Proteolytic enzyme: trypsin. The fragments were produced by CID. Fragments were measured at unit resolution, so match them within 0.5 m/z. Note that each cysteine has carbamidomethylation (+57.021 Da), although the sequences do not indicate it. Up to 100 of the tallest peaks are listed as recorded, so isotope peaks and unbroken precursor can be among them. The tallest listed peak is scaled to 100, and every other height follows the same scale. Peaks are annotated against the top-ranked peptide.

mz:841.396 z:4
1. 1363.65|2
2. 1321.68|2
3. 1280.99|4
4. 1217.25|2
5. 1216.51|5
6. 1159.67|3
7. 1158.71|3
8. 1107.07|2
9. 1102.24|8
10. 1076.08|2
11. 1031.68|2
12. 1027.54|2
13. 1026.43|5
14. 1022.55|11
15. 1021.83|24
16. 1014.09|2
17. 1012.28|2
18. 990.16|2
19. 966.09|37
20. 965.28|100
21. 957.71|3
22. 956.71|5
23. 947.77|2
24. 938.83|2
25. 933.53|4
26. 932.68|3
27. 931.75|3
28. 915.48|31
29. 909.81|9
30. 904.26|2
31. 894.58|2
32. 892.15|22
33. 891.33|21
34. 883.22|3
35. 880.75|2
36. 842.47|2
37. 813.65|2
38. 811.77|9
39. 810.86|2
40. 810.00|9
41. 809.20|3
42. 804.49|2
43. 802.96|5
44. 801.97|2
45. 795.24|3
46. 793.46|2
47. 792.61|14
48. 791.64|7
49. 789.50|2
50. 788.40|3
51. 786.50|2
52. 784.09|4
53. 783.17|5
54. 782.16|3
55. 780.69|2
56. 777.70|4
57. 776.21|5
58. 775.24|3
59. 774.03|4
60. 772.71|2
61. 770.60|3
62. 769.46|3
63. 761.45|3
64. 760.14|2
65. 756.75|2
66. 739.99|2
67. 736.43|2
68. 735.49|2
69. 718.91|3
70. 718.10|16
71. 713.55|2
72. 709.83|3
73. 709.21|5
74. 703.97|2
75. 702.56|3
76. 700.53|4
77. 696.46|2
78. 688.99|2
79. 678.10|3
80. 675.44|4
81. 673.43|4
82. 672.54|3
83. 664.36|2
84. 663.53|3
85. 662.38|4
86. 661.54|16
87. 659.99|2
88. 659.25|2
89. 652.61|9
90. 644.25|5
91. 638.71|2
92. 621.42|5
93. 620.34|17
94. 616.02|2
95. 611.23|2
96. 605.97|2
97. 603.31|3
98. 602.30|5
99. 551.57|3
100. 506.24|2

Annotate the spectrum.
y9 = 1026.43 | y14++ = 792.61 | y16++ +VV = 891.33 | y17++ +F = 965.28 | y18++ +I = 1021.83 | b6 = 620.34 | b8 +PS = 804.49 | b12++ = 661.54 | b13++ +I = 718.10 | y24+++ or b9-NH3 = 915.48 | b6 13C = 621.42 | y9 13C = 1027.54

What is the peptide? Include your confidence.
HPVTGQPSQDNCIFVVNDQTVATM[Oxidation]TSEDKK (prob. 99%)

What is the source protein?
Pleckstrin homology domain containing, family A member 5 (Plekha5, E9Q6H8, Mus musculus), residues 87 to 116.